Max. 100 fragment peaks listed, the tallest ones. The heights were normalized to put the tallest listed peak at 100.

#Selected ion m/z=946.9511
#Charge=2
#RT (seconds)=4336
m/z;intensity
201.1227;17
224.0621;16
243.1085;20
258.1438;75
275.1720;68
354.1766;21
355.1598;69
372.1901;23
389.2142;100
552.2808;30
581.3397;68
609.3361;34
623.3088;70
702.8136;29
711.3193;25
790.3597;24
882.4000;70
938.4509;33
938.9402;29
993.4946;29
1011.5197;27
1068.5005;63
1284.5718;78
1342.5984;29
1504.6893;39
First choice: LSITGHTDSVGSDAYNQK
Est. probability: 99%
Modifications: none; Formula: C79H125N23O31; Precursor mass error: -1.9 ppm; Bond coverage: 10 of 17; From protein: Probable outer membrane protein (PA1041, Q9I4T3); Residues: 136-153; Species: Pseudomonas aeruginosa; Order taken from the database: L1-S2, T4-G5, T7-D8, S9-V10, G11-D13, Q17-K18
Fragment ions: 389.2142 -> y3; 1284.5718 -> y12; 258.1438 -> y2-17; 623.3088 -> y5; 882.4000 -> y8; 581.3397 -> a6; 275.1720 -> y2; 1068.5005 -> y10; 1504.6893 -> b15; 609.3361 -> b6; 938.4509 -> precursor-17^2; 552.2808 -> y4; 993.4946 -> b10-18; 702.8136 -> y13-17^2; 1011.5197 -> b10; 711.3193 -> y13^2; 790.3597 -> y15^2; 372.1901 -> y3-17; 243.1085 -> NQ internal; 201.1227 -> b2

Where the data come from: Sample organism: Pseudomonas aeruginosa PAO1. Sample conditions: material: cells; medium: M9 minimal medium; time: 16 h (mid-log phase). The protease here was trypsin. Spectra were acquired on Q Exactive.